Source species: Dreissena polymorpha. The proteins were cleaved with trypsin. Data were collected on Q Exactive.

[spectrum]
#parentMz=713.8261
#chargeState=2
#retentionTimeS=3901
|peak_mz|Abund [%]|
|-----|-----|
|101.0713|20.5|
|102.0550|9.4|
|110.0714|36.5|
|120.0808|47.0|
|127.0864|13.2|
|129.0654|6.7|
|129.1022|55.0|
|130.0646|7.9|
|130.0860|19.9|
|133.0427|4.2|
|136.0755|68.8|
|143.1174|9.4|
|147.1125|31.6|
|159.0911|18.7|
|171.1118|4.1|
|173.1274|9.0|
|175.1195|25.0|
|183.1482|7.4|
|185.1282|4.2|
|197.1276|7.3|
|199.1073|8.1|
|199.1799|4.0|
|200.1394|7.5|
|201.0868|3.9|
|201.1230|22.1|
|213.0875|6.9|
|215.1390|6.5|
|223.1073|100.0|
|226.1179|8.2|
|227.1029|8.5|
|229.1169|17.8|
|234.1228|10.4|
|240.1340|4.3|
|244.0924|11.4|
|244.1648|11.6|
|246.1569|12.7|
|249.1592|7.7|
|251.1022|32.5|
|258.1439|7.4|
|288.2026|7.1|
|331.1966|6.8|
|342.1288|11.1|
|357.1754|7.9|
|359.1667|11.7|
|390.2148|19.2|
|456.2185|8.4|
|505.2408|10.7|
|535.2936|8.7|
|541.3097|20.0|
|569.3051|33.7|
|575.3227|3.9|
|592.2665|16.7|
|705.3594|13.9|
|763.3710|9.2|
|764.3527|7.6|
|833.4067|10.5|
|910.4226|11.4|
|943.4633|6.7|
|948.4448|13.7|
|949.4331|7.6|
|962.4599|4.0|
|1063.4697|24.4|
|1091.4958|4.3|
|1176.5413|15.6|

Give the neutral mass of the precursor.
That works out to 1425.638 Da: (m/z − 1.00728) × 2.

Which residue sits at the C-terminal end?
K, that is, lysine.

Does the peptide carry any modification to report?
No, none to report.

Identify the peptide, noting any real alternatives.
SYLDDQLSDGWK, probability 0.99

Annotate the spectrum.
Imm-Q at 101.0713, y1-H2O at 129.1022, y1-NH3 at 130.0860, Imm-Y at 136.0755, y1 at 147.1125, Imm-W at 159.0911, a2 at 223.1073, b2 at 251.1022, internal DQL at 357.1754, y3 at 390.2148, y4 at 505.2408, y5 at 592.2665, y6 at 705.3594, y7 at 833.4067, y8 at 948.4448, y9 at 1063.4697, y10 at 1176.5413

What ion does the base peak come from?
m/z 223.1073 is labelled a2, which refers to the first 2 residues (SY), charge 1+, minus CO.